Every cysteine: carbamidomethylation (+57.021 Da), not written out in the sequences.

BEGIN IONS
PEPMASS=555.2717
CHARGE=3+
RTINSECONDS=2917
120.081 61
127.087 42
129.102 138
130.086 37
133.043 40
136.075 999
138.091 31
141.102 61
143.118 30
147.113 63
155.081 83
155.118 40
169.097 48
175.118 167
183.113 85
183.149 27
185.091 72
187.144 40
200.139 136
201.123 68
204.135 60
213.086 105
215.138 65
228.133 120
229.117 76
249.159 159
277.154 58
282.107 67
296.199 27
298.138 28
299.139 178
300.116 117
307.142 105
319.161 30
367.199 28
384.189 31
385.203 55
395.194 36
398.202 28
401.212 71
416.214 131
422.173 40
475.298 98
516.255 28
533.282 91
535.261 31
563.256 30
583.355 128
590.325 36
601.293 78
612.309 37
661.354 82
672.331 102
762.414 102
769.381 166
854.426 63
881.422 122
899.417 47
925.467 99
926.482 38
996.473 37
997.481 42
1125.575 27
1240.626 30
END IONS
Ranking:
- YYPDSLYTADATKR | confident
Elemental formula: C75H110N18O25 | Calculated mass: 1662.7890 Da | Precursor error: +2.6 ppm | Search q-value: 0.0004 | Species: Proteus mirabilis | Precursor neutral mass: 1662.793 Da | Order not shown by the fragments: Y1-P3, S5-L6, A11-K13
Fragment ions:
136.075,imm(Y)
175.118,y1
282.107,internal-PDS-H2O
299.139,a2
300.116,internal-PDS
416.214,internal-DATK
475.298,y4
590.325,y5
612.309,y11-NH3(2+)
661.354,y6
762.414,y7
925.467,y8
1125.575,y10
1240.626,y11
Apparently also in the isolation window: IDLPAAEPER, 2+, precursor 555.79. Ions: b2 229.117, y3 401.212, y5 601.293, y6 672.331, y7 769.381

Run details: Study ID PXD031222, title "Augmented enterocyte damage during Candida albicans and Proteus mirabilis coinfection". Species listed for the study: Candida albicans and Proteus mirabilis HI4320. Sample details: strain: HI4320; medium: KBM cell culture medium; treatment: none (unconditioned medium); time: 5 h. Proteins were cut into peptides with trypsin. Data were collected on Q Exactive HF.